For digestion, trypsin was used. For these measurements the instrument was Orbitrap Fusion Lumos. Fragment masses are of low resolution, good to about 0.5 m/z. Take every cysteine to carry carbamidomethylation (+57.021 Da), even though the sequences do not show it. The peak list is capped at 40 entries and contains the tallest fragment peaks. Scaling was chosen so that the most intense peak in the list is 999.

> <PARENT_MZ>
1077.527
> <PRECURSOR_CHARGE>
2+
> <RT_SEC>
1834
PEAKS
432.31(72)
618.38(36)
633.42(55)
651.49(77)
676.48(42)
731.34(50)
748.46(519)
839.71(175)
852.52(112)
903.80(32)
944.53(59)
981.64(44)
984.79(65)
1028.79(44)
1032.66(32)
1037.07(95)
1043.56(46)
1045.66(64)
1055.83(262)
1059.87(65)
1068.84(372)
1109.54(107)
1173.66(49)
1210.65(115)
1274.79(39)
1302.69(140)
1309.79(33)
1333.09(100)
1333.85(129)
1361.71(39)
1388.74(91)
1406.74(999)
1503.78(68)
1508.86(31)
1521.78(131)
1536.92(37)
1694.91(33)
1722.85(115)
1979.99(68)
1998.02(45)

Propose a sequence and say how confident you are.
IAYERDPVTGAESFGETVGR - 99%

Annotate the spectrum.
{"1406.74": "y14", "748.46": "b6", "1068.84": "precursor-H2O 2+", "839.71": "y16 2+", "1302.69": "b12", "1521.78": "y15", "1722.85": "b16", "1210.65": "y12", "852.52": "y8", "1109.54": "y11", "1388.74": "y14-H2O", "432.31": "y4", "1979.99": "b19", "1503.78": "y15-H2O", "1045.66": "b9", "944.53": "b8", "633.42": "b5", "731.34": "b6-NH3", "1173.66": "b11", "981.64": "y9", "1361.71": "a13", "1274.79": "a12", "1536.92": "b14", "618.38": "y6", "1309.79": "y13", "1694.91": "a16", "1508.86": "a14"}

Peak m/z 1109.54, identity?
m/z 1109.54 is y11: the last 11 residues (GAESFGETVGR), charge 1+.

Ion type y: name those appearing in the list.
y4, y6, y8, y9, y11, y12, y13, y14, y15 and y16.

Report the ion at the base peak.
What appears at m/z 1406.74 is y14, namely the last 14 residues (PVTGAESFGETVGR), charge 1+.